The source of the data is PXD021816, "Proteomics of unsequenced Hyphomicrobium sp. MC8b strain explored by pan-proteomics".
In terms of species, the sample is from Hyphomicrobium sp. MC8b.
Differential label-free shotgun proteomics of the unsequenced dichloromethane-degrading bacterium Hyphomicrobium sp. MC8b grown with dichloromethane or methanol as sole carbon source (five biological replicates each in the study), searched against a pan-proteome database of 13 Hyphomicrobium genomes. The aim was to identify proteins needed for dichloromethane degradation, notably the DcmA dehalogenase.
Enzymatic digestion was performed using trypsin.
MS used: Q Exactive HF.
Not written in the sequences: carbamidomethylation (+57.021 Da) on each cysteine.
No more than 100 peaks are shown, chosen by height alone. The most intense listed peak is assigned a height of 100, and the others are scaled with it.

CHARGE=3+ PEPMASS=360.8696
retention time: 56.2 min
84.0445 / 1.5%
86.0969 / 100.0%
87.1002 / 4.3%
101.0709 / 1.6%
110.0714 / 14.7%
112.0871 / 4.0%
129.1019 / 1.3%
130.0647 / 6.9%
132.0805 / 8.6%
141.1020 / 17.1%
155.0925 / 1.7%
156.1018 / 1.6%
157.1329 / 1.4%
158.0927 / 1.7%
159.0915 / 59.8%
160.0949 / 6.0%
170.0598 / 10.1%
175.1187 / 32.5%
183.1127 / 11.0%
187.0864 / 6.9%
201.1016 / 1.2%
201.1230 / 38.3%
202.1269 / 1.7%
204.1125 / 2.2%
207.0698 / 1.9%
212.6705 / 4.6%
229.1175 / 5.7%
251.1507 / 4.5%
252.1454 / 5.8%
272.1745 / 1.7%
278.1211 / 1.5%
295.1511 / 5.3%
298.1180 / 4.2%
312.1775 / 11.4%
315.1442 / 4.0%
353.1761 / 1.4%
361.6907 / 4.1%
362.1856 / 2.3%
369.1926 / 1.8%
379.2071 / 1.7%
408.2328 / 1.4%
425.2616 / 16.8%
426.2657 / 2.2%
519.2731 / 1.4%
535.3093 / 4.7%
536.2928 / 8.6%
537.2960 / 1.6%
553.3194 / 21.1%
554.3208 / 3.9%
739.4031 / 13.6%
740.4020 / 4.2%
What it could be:
#1 LDLWQLHR (0.70)
#2 IDLWQLHR (0.30)
The I/L forms fit the peaks equally well.
Neutral mass: 1079.587 Da
Assigned peaks for the leading candidate: 84.0445 is imm. Q-NH3; 86.0969 is imm. L/I; 87.1002 is imm. L/I isotope; 101.0709 is imm. Q; 110.0714 is imm. H; 112.0871 is imm. R-NH3; 158.0927 is y_1-NH3; 159.0915 is imm. W; 160.0949 is imm. W isotope; 175.1187 is y_1; 201.1230 is a_2; 202.1269 is a_2 isotope; 229.1175 is b_2; 251.1507 is int. LH; 295.1511 is y_2-NH3; 312.1775 is y_2; 315.1442 is int. WQ; 379.2071 is int. QLH; 408.2328 is y_3-NH3; 425.2616 is y_3; 426.2657 is y_3 isotope; 535.3093 is y_4-H2O; 536.2928 is y_4-NH3; 537.2960 is y_4-NH3 isotope; 553.3194 is y_4; 554.3208 is y_4 isotope; 739.4031 is y_5; 740.4020 is y_5 isotope